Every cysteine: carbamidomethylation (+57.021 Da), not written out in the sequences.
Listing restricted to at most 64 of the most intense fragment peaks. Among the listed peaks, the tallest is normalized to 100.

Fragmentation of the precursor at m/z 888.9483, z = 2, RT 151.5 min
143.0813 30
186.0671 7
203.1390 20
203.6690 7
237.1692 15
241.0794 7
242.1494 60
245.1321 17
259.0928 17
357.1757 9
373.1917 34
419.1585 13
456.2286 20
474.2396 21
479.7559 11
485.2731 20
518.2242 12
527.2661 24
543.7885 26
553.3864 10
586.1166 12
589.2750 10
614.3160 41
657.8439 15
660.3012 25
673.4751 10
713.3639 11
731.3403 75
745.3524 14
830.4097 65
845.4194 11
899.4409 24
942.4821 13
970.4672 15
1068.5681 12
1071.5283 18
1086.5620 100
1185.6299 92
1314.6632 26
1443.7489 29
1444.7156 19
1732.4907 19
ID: [Carbamyl]-VVMTADAVKQVEEMLA
Assignment confidence: 90%
PTMs: carbamylation on the N-terminus
Formula: C75H129N19O26S2
Calculated monoisotopic mass: 1775.8798 Da
Bond coverage: 12 of 15
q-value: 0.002
Protein match: Large ribosomal subunit protein uL4 (rplD, P60726)
Species: Salmonella typhimurium
Measured neutral mass: 1775.882 Da
Residues the ladder does not order: A5-D6, E13-M14, L15-A16
Peak assignments:
| m/z | ion |
|---|---|
| 203.14 | y2 |
| 143.08 | b1 |
| 242.15 | b2 |
| 373.19 | b3 |
| 474.24 | b4 |
| 660.30 | b6 |
| 731.34 | b7 |
| 830.41 | b8 |
| 479.76 | b9^2+ |
| 1086.56 | b10 |
| 543.79 | b10^2+ |
| 1185.63 | b11 |
| 1314.66 | b12 |
| 657.84 | b12^2+ |
| 456.23 | b4-H2O |
| 527.27 | b5-H2O |
| 713.36 | b13-H2O^2+ |
| 245.13 | ML internal |
| 259.09 | EE internal |
| 357.18 | QVE internal |
| 419.16 | MTAD internal |
| 485.27 | KQVE internal |

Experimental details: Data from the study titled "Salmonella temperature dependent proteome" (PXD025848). Sampled organism(s): Salmonella enterica subsp. enterica serovar Typhimurium str. 14028S. Recorded for this sample: strain: 14028s (NCTC 12023); genotype: wild type; material: whole cell lysate; treatment: growth temperature 20 °C; medium: LB medium. The digest was prepared with trypsin. Recorded on Q Exactive.